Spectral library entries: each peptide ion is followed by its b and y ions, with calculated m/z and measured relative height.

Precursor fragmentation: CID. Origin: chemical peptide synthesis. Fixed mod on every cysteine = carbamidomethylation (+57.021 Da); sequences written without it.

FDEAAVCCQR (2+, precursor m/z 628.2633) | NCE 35
722.307   9999 (y5)
793.319   7450 (b7)
793.344   7450 (y6)
623.239   6884 (y4)
463.182   4836 (b4)
463.208   4836 (y3)
534.219   3344 (b5)
864.381   3051 (y7)
263.103   1810 (b2)
497.216   1406 (y8++)
392.145   1376 (b3)
993.424   1016 (y8)
1081.408   688 (b9)
303.178   520 (y2)
953.349   391 (b8)
554.729   307 (y9++)
633.288   271 (b6)
1108.451   190 (y9)
432.694   158 (y7++)
397.176   149 (y6++)
175.119   27 (y1)

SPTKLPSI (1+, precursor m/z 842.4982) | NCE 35
527.319   9999 (b5)
414.235   1462 (b4)
711.404   523 (b7)
658.413   346 (y6)
557.366   345 (y5)
429.271   262 (y4)
624.372   251 (b6)
316.187   165 (y3)
286.140   110 (b3)
755.466   7 (y7)

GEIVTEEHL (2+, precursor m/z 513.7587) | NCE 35
628.294   9999 (y5)
727.362   8163 (y6)
300.155   4443 (b3)
399.224   4399 (b4)
420.727   4240 (y7++)
629.314   3044 (b6)
840.446   3010 (y7)
527.246   2298 (y4)
500.271   1520 (b5)
187.071   1269 (b2)
398.203   1198 (y3)
448.211   1035 (b8++)
895.416   468 (b8)
269.161   363 (y2)
758.357   282 (b7)
364.185   140 (y6++)
485.248   95 (y8++)
314.650   35 (y5++)
264.127   4 (y4++)

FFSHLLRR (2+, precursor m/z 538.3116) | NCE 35
901.504   9999 (b7)
175.119   5034 (y1)
391.243   4689 (y6++)
347.727   3662 (y5++)
464.777   3291 (y7++)
632.319   2496 (b5)
444.304   2395 (y3)
745.403   2025 (b6)
295.144   1889 (b2)
519.235   1651 (b4)
451.256   1482 (b7++)
557.388   1164 (y4)
928.548   1152 (y7)
781.479   1096 (y6)
373.205   948 (b6++)
331.220   813 (y2)
279.198   740 (y4++)
694.447   638 (y5)
260.121   492 (b4++)

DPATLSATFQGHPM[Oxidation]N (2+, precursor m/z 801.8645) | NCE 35
1105.473   9999 (y10)
735.838   9262 (b14++)
744.351   8886 (y14++)
947.404   8715 (y8)
757.373   5483 (b8)
1018.441   5405 (y9)
846.356   5375 (y7)
571.229   5263 (y5)
1032.500   3723 (b10)
699.288   3593 (y6)
1226.580   3535 (b12)
585.288   3264 (b6)
377.149   3115 (y3)
1218.557   3010 (y11)
656.325   2795 (b7)
904.441   2237 (b9)
498.256   2112 (b5)
1089.521   1655 (b11)
695.825   1598 (y13++)
385.172   1525 (b4)
514.208   1382 (y4)
660.306   1081 (y12++)
662.320   913 (b13++)
1319.605   845 (y12)
284.124   603 (b3)
553.240   431 (y10++)
613.794   413 (b12++)
609.782   404 (y11++)
280.096   217 (y2)
1323.633   201 (b13)
1390.642   96 (y13)
474.206   54 (y8++)
1470.668   25 (b14)

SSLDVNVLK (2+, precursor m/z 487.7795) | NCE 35
800.488   9999 (y7)
687.404   9555 (y6)
400.747   7992 (y7++)
473.308   2822 (y4)
175.071   2600 (b2)
572.377   2561 (y5)
403.182   1816 (b4)
260.197   1463 (y2)
147.113   1200 (y1)
715.362   1099 (b7)
444.263   1097 (y8++)
288.155   1086 (b3)
828.446   954 (b8)
502.251   774 (b5)
359.265   688 (y3)
616.294   301 (b6)
887.520   192 (y8)
237.158   20 (y4++)

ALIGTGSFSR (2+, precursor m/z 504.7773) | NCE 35
496.251   9999 (y4)
412.717   5458 (y8++)
711.342   5097 (y7)
824.426   2247 (y8)
553.273   1826 (y5)
298.213   1145 (b3)
185.128   1099 (b2)
654.321   1063 (y6)
456.282   994 (b5)
355.234   525 (b4)
409.219   284 (y3)
262.151   224 (y2)
469.259   214 (y9++)
600.335   198 (b7)
747.404   135 (b8)
513.303   106 (b6)
834.436   85 (b9)
356.175   76 (y7++)
175.119   49 (y1)
277.140   5 (y5++)

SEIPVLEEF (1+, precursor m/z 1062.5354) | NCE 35
733.377   9999 (y6)
897.456   5048 (b8)
768.414   2990 (b7)
846.461   1367 (y7)
639.371   1363 (b6)
526.287   861 (b5)
537.255   446 (y4)
330.166   88 (b3)
427.219   73 (b4)
424.171   55 (y3)
636.324   27 (y5)
295.129   4 (y2)
975.503   1 (y8)

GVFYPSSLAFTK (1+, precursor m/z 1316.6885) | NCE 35
850.467   9999 (y8)
1013.530   3488 (y9)
1160.599   3022 (y10)
922.467   1688 (b9)
666.382   1248 (y6)
1069.535   1202 (b10)
1170.583   1109 (b11)
466.266   863 (y4)
851.430   699 (b8)
579.350   650 (y5)
738.346   371 (b7)
651.314   367 (b6)
753.414   217 (y7)
395.229   145 (y3)
467.229   102 (b4)
564.282   97 (b5)
1259.667   22 (y11)

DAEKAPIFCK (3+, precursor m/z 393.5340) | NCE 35
496.765   9999 (y8++)
454.212   9862 (y3)
332.678   3899 (y5++)
306.653   3828 (b6++)
307.143   3828 (y2)
187.071   2158 (b2)
612.299   2092 (b6)
432.244   1943 (y7++)
515.246   1444 (b5)
363.195   1387 (b7++)
567.296   955 (y4)
368.197   624 (y6++)
227.610   621 (y3++)
664.349   414 (y5)
444.209   405 (b4)
316.114   308 (b3)
258.127   250 (b5++)
725.383   225 (b7)
735.386   198 (y6)
147.113   167 (y1)
436.729   147 (b8++)
284.152   112 (y4++)
222.608   36 (b4++)
872.451   8 (b8)
154.075   7 (y2++)

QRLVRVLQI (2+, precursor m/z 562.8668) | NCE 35
497.319   9999 (b4)
840.567   2685 (y7)
433.290   1272 (b7++)
327.214   962 (b5++)
727.482   939 (y6)
285.167   687 (b2)
260.160   575 (y2)
628.414   459 (y5)
376.748   406 (b6++)
364.245   253 (y6++)
653.421   152 (b5)
398.251   149 (b3)
373.245   105 (y3)
472.313   102 (y4)
865.573   76 (b7)
752.489   44 (b6)
420.787   35 (y7++)
249.163   16 (b4++)
993.632   15 (b8)